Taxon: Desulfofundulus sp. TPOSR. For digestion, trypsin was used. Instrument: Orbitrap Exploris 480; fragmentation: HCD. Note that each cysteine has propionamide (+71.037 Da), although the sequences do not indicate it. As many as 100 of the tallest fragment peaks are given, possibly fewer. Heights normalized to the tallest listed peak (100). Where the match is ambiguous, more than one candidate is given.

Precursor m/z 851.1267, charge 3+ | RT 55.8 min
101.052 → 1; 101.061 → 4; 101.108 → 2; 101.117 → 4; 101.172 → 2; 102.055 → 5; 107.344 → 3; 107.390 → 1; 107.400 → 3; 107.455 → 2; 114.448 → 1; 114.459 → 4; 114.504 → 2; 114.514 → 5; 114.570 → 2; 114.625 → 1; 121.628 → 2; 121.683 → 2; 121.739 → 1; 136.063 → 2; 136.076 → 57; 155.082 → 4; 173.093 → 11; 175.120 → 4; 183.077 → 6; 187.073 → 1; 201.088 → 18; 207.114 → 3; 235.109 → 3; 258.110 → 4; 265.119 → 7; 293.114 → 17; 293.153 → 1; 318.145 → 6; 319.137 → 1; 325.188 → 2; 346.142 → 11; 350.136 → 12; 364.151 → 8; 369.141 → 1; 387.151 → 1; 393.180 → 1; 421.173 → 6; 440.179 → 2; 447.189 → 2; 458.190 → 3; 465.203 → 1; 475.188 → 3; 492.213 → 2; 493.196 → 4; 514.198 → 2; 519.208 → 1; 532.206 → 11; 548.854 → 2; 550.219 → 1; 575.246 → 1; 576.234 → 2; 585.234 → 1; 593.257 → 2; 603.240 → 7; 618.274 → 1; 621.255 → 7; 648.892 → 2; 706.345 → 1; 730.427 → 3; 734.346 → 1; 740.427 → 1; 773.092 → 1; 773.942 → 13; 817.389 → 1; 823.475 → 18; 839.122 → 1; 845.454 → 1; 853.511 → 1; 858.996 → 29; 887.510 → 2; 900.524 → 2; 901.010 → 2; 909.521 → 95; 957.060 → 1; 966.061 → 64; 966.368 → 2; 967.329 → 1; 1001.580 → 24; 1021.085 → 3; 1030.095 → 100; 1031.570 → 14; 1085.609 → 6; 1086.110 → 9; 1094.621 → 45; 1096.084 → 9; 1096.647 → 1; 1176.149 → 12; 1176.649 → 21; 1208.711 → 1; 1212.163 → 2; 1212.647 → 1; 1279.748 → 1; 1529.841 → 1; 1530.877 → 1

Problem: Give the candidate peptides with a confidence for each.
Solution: EAYEGAITAVSYAEILLNQAIRR
Estimated confidence: almost certain, 99%

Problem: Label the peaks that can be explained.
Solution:
a1	102.055
Imm-Y	136.076
a2	173.093
y1	175.120
b2-H2O	183.077
EG internal	187.073
b2	201.088
AY-CO internal	207.114
AY internal	235.109
EGA internal	258.110
YE-CO internal	265.119
YE internal	293.114
b3-H2O	346.142
YEG internal	350.136
b3	364.151
AYEG internal	421.173
a4	465.203
b4-H2O	475.188
b4	493.196
b5-H2O	532.206
y9^2	548.854
b5	550.219
a6	593.257
b6-H2O	603.240
b6	621.255
y11^2	648.892
a7	706.345
y12^2	730.427
b7	734.346
y6-NH3	740.427
y13^2	773.942
y14^2	823.475
precursor-NH3^3	845.454
y7-NH3	853.511
y15^2	858.996
y16-NH3^2	901.010
y16^2	909.521
y17-H2O^2	957.060
y17^2	966.061
y18^2	1001.580
y19-H2O^2	1021.085
y19^2	1030.095
y20-H2O^2	1085.609
y20-H2O^2 isotope	1086.110
y20^2	1094.621
y21^2	1176.149
y21^2 isotope	1176.649
y10-NH3	1208.711
y11-NH3	1279.748
y13-NH3	1529.841

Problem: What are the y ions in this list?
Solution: y1, y9, y11, y12, y13, y14, y15, y16, y17, y18, y19, y20 and y21.

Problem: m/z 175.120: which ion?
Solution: The signal at m/z 175.120 corresponds to y1, namely the last residue (R), charge 1+.

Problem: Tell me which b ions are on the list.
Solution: b2, b3, b4, b5, b6 and b7.